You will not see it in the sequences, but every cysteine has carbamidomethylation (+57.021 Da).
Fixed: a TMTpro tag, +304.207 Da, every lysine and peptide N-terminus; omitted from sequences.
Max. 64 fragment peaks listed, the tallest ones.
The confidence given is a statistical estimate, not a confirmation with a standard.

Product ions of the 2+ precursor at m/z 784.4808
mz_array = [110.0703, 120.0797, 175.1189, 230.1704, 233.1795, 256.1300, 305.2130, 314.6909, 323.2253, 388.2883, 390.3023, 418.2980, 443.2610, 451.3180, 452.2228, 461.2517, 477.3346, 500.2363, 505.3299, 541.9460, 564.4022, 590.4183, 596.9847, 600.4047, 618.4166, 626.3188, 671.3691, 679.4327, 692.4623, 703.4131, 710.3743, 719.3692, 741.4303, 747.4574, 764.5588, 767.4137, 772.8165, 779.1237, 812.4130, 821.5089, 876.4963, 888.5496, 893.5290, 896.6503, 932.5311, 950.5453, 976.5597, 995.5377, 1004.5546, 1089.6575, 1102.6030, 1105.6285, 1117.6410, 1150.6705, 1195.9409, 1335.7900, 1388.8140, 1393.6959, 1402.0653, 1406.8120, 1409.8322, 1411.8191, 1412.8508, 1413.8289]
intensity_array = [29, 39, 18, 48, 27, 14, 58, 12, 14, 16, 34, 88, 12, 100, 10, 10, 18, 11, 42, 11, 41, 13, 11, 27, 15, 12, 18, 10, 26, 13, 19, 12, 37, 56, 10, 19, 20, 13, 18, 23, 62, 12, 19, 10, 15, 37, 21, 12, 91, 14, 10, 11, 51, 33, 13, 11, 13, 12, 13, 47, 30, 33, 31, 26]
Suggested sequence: ISLEEQLK (prob. 99%)
Chemical formula: C58[13C]14H124N12[15N]4O21 | Monoisotopic mass: 1566.9478 Da | Mass error: -0.5 ppm | Bonds covered: 7 of 7 | From protein: Rab GTPase-binding effector protein 1 (RABEP1, Q15276) | Species: Homo sapiens | Order taken from the database: none
What each peak is: y1+ 451.32, y2+ 564.40, y3+ 692.46, y4+ 821.51, y5+ 950.55, y7+ 1150.67, b1+ 418.30, b2+ 505.33, b3+ 618.42, b4+ 747.46, b5+ 876.50, b6+ 1004.55, b7+ 1117.64, y5-H2O+ 932.53, b3-H2O+ 600.40, a1+ 390.30, a2+ 477.33, a3+ 590.42, a6+ 976.56, internal LEEQ 500.24, whole tag 305.21

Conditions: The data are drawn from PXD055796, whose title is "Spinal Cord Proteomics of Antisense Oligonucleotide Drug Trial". The sample is from Homo sapiens. The sample: run type: fraction series; material: spinal cord tissue; extract: high-pH reversed-phase peptide fraction; fraction: 86. For digestion, trypsin was used. MS/MS on Orbitrap Astral, fragmentation by HCD.